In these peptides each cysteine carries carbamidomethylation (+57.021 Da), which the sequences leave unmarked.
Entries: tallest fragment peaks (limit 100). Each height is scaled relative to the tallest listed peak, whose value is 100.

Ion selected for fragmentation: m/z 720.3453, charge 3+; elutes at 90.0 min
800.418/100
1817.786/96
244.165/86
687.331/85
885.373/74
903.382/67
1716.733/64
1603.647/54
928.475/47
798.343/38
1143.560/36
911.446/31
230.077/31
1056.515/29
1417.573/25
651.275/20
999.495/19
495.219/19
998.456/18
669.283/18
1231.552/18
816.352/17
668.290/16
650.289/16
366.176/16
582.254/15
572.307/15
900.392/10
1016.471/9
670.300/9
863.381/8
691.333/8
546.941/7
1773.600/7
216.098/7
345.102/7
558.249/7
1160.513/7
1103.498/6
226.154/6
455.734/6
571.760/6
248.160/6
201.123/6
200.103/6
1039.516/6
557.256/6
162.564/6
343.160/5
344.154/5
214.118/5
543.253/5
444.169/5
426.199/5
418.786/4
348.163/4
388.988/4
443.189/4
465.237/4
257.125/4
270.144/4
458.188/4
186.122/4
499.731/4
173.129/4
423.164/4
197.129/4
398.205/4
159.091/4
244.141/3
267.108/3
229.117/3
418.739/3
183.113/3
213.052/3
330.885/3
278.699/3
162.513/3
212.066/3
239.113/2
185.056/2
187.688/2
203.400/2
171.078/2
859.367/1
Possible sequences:
- DLHESSFSLSGAQIDDNVPK (confidence 0.99)
Modified residues: none; Molecular formula: C92H143N25O35; Bond coverage: 15 of 19; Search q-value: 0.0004; Source protein: Dihydropyrimidinase-related protein 5-like (LOC113102586, A0A6P6PLI5); Neutral mass: 2158.014 Da; Order not shown by the fragments: D1-L2, D16-V18, P19-K20
Annotation: 186.122: internal NV-28; 197.129: internal VP; 200.103: internal AQ; 201.123: a2; 214.118: internal NV; 216.098: internal SGA; 226.154: y2-18; 229.117: b2; 230.077: internal DN; 239.113: internal HE-28; 244.165: y2; 257.125: internal GAQ; 267.108: internal HE; 344.154: internal SGAQ; 345.102: internal DDN; 348.163: b3-18; 366.176: b3; 426.199: internal DNVP; 443.189: b8-18^2; 444.169: internal DDNV; 455.734: y8-18^2; 458.188: internal IDDN; 495.219: b4; 499.731: b9-18^2; 543.253: b10-18^2; 571.760: b11-18^2; 572.307: y5; 582.254: b5; 651.275: b6-18; 669.283: b6; 670.300: y6-17; 687.331: y6; 798.343: b7-18; 800.418: y7; 816.352: b7; 885.373: b8-18; 900.392: b17-17^2; 903.382: b8; 911.446: y8-17; 928.475: y8; 998.456: b9-18; 999.495: y9; 1016.471: b9; 1039.516: y10-17; 1056.515: y10; 1103.498: b10; 1143.560: y11; 1160.513: b11; 1231.552: b12

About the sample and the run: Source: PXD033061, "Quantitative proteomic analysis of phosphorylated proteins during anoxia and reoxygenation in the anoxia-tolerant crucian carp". Species of origin: Carassius carassius. Sample conditions: material: brain; extract: phosphopeptides (TiO2 enrichment). The proteins had been digested by trypsin. The peptides were measured on Q Exactive.